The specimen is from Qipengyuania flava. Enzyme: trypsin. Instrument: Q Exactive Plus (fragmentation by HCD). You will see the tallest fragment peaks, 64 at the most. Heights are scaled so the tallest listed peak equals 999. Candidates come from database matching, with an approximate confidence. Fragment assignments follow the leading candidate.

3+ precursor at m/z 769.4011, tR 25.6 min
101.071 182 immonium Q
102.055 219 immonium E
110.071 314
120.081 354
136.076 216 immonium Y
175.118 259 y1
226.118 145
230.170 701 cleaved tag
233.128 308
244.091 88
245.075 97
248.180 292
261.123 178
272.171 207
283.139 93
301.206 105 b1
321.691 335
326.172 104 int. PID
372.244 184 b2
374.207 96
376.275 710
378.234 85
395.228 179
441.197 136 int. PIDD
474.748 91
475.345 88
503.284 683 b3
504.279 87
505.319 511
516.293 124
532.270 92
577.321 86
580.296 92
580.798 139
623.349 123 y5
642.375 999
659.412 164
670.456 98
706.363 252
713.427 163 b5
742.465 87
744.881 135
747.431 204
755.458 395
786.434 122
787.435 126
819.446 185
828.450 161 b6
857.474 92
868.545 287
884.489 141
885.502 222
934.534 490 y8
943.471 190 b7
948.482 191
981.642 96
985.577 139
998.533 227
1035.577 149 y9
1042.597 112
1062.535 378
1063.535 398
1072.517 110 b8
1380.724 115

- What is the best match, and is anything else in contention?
  [TMT6plex]-AAMPIDDEAQTPTLYATLR
Estimated probability: 0.99

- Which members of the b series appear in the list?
  b1, b2, b3, b5, b6, b7 and b8.

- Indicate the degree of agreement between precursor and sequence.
  The theoretical value, m/z 769.4015, yields a relative error of -0.5 ppm.

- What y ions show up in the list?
  y1, y5, y8 and y9.